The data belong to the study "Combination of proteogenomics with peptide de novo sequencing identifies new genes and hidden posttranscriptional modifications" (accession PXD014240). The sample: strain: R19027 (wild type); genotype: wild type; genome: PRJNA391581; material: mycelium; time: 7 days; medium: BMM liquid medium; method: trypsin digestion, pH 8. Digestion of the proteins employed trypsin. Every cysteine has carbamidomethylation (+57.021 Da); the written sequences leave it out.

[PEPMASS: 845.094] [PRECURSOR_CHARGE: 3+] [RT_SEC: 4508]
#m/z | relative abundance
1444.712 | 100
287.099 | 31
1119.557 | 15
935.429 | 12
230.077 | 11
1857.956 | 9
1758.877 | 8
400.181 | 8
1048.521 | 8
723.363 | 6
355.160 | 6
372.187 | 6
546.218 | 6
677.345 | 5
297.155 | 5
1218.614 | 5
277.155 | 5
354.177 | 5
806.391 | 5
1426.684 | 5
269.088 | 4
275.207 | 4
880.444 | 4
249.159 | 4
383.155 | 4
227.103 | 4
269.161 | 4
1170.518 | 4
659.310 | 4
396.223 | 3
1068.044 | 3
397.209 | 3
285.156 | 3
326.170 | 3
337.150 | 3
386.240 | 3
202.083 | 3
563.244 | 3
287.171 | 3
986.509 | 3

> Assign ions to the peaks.
1444.712 = y13, 287.099 = b3, 1119.557 = y10, 935.429 = y8, 230.077 = b2, 1857.956 = y18, 1758.877 = y17, 400.181 = b4, 1048.521 = y9, 372.187 = a4, 546.218 = b5-NH3, 677.345 = y6, 1218.614 = y11, 277.155 = internal IY, 806.391 = y7, 1426.684 = y13-H2O, 269.088 = b3-H2O, 275.207 = y2, 249.159 = internal IY-CO, 383.155 = b4-NH3, 227.103 = internal PE, 659.310 = b6-NH3, 397.209 = internal PEVA, 285.156 = internal NGI, 326.170 = internal PEV, 202.083 = a2, 563.244 = b5

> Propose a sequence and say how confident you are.
DNGIYLVGGSIPEVAIEEGTEDKK
How sure: confident